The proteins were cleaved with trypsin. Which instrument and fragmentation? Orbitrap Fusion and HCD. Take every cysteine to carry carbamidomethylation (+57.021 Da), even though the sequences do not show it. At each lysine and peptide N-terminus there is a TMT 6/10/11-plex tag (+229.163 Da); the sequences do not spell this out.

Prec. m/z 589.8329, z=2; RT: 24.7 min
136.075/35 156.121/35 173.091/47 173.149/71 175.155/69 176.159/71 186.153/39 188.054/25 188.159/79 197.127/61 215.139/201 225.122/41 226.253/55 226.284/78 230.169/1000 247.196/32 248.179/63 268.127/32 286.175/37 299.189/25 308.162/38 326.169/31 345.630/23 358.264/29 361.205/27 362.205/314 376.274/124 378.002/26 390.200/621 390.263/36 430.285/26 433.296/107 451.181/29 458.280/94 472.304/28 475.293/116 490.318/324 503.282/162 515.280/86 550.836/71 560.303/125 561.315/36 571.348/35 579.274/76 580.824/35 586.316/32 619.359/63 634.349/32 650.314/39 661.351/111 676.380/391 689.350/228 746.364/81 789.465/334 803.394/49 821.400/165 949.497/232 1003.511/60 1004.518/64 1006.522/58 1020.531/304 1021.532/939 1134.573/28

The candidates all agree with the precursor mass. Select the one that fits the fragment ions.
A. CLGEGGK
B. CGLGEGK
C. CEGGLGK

A, i.e. CLGEGGK. The b and y ion matches total 12 for A, 8 for B and 6 for C.

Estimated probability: 99%
Fragment annotation: 376.274 = y1, 433.296 = y2, 490.318 = y3, 619.359 = y4, 676.380 = y5, 789.465 = y6, 390.200 = b1, 503.282 = b2, 560.303 = b3, 689.350 = b4, 746.364 = b5, 803.394 = b6, 358.264 = y1-H2O, 472.304 = y3-H2O, 362.205 = a1, 475.293 = a2, 661.351 = a4, 580.824 = prec-H2O^2+, 230.169 = intact tag